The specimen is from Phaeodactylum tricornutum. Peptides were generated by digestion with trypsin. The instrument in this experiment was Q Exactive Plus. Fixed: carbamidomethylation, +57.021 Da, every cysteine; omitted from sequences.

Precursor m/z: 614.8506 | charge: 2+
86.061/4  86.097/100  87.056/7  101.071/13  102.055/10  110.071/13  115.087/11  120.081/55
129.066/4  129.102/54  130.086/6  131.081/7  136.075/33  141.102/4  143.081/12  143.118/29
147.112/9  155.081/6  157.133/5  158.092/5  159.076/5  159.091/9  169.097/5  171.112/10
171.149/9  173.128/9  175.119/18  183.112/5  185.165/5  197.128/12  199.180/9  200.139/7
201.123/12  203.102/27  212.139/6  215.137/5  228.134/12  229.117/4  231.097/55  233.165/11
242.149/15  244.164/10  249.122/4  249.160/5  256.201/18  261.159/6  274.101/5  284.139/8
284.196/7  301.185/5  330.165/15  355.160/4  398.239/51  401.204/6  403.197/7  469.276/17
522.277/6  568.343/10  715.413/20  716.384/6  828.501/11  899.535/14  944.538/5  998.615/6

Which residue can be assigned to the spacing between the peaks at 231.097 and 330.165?
The distance between the peaks is 99.068, which fits the residue mass of valine (V), 99.068.

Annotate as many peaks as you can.
147.11 -> y_1 +K; 244.16 -> y_2 +P; 301.19 -> y_3 +G; 398.24 -> y_4 +P; 469.28 -> y_5 +A; 568.34 -> y_6 +V; 715.41 -> y_7 +F; 828.50 -> y_8 +L; 899.54 -> y_9 +A; 231.10 -> b_2 +TE; 330.17 -> b_3 +V; 401.20 -> b_4 +A; 129.10 -> y_1-H2O; 130.09 -> y_1-NH3; 203.10 -> a_2; 141.10 -> AP-CO internal; 143.12 -> VA-CO internal; 155.08 -> PG internal; 169.10 -> AP internal; 171.11 -> VA internal; 201.12 -> EV-CO internal; 229.12 -> EV internal; 233.17 -> LF-CO internal; 261.16 -> LF internal; 284.20 -> VAL internal; 86.10 -> L/I immonium; 102.06 -> E immonium; 120.08 -> F immonium

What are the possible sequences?
TEVALFVAPGPK (0.99)

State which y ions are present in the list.
y1, y2, y3, y4, y5, y6, y7, y8 and y9.

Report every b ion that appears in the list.
b2, b3 and b4.